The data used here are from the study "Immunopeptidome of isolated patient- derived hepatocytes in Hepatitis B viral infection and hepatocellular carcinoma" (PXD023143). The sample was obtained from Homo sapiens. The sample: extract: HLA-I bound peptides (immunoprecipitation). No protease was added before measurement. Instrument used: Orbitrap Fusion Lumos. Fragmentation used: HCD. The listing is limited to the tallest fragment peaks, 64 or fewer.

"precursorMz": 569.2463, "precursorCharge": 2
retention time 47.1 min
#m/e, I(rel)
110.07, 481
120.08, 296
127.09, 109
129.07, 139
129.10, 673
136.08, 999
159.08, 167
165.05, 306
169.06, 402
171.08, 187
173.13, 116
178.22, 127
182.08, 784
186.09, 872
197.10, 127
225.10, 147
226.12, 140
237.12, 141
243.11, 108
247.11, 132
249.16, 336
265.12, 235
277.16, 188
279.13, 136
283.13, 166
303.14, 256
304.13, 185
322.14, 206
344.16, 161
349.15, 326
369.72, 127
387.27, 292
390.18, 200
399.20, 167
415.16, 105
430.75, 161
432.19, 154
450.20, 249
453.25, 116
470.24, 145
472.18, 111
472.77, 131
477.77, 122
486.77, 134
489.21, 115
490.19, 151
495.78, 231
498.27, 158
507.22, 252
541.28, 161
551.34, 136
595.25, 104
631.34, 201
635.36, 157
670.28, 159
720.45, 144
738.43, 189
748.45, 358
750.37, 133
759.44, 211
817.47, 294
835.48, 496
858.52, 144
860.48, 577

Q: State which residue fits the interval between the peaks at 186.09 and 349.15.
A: Gap 163.06: tyrosine (Y), residue mass 163.06.

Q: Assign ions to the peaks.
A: 136.08: Y immonium, 186.09: b2, 182.08: y1, 169.06: b2-NH3, 349.15: b3, 507.22: y5-H2O, 450.20: b4, 265.12: y2-H2O, 322.14: y3-H2O, 283.13: y2, 344.16: internal GQGT, 670.28: b6, 432.19: b4-H2O, 243.11: internal GQG, 595.25: b5-H2O

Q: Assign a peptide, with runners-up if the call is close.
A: GQYTYGQGTY, very strong, 99%

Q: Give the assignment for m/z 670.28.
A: The ion observed at m/z 670.28 is b6. It represents the first 6 residues (GQYTYG), charge 1+.

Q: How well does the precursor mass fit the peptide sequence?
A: The theoretical value, m/z 569.2460, yields a relative error of +0.5 ppm.